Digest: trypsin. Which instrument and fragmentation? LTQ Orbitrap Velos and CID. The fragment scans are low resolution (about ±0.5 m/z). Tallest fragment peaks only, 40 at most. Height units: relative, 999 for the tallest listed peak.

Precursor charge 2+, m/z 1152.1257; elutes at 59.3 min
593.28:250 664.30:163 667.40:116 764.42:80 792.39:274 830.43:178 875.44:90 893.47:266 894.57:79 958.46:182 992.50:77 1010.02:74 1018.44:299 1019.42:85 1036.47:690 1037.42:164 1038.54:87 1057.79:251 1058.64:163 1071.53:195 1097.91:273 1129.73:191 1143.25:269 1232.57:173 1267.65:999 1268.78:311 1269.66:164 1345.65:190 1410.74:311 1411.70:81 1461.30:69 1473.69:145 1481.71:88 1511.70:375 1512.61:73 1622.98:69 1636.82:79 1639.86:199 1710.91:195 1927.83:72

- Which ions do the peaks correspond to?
  y3 667.40
y4 830.43
y5 958.46
y6 1071.53
y8 1267.65
y9 1410.74
y10 1511.70
y11 1639.86
y12 1710.91
b3 593.28
b4 664.30
b5 792.39
b6 893.47
b7 1036.47
b9 1232.57
b10 1345.65
b11 1473.69
b12 1636.82
b14 1927.83
y11-NH3 1622.98
b6-H2O 875.44
b7-H2O 1018.44
a5 764.42
p-H2O 2+ 1143.25
b6 M+1 894.57
b7 M+1 1037.42
y8 M+1 1268.78
y9 M+1 1411.70
y10 M+1 1512.61

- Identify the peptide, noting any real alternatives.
  (tmt)-AYEAQTE(me)PVLQYYQK(tmt)
Match confidence: fairly confident, 90%